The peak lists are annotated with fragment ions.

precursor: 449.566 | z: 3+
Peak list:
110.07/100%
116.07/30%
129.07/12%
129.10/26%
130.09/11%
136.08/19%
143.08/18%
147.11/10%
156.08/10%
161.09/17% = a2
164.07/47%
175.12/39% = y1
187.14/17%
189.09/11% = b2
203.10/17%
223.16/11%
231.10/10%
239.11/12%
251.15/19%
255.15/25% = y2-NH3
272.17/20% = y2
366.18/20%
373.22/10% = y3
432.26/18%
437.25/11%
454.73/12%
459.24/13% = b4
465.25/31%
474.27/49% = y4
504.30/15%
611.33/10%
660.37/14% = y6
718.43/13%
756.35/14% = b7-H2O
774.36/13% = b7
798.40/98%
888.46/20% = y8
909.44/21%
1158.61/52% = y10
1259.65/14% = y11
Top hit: STNRPMSVTTPR
Confidence: almost certain
Monoisotopic mass: 1345.6772 Da
Intensity explained: 34%
Backbone bonds with an ion: 9 of 11
Protein match: SFRICE_006943 (SFRICE_006943, A0A2H1WXY5)
Measured neutral mass: 1345.676 Da
Residues the ladder does not order: N3-R4, P5-M6

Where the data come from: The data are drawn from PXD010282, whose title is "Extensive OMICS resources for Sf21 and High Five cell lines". Species listed for the study: Spodoptera frugiperda and Trichoplusia ni. Sample details: strain: Sf21; material: cells; extract: tryptic peptides, high pH reversed-phase prefractionated; method: MaxQuant Andromeda peak list, HCD FTMS. For digestion, trypsin was used. Fragments with a clear isotope pattern were recalculated as singly charged ions.